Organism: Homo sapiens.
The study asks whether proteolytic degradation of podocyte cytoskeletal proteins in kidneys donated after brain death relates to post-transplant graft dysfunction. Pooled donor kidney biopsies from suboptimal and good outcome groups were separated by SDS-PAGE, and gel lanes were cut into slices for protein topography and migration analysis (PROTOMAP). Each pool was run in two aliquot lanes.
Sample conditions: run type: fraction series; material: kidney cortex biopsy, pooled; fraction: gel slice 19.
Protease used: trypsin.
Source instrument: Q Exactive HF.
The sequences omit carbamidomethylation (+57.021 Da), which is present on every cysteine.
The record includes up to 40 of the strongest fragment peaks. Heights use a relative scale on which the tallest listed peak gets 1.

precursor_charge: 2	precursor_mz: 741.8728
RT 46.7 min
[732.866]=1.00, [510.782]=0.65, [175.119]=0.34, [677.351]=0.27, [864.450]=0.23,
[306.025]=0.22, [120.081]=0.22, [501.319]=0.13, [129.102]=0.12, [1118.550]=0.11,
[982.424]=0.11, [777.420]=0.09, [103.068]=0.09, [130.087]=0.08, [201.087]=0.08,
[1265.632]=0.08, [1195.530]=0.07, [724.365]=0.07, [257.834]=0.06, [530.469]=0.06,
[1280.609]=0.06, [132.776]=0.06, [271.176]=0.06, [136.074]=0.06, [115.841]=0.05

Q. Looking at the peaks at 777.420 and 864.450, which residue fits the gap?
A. That is a gap of 87.030, so it matches serine (S) (residue mass 87.032).

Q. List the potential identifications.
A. EAFDRSFEVNLR
Conf.: very high

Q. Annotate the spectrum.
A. 175.119 is y1 +R; 501.319 is y4 +VNL; 777.420 is y6 +FE; 864.450 is y7 +S; 510.782 is y8^2 +R; 677.351 is y11^2 +AFD; 201.087 is b2 +EA; 982.424 is b8; 1195.530 is b10 +VN; 271.176 is y2-NH3; 1118.550 is y9-NH3; 1265.632 is y10-NH3; 732.866 is prec-H2O^2; 120.081 is imm(F)

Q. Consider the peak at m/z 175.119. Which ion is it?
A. Peak m/z 175.119 -> y1: the last residue (R), charge 1+.

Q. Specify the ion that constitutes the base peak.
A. The signal at m/z 732.866 is annotated prec-H2O^2: the whole peptide after loss of water.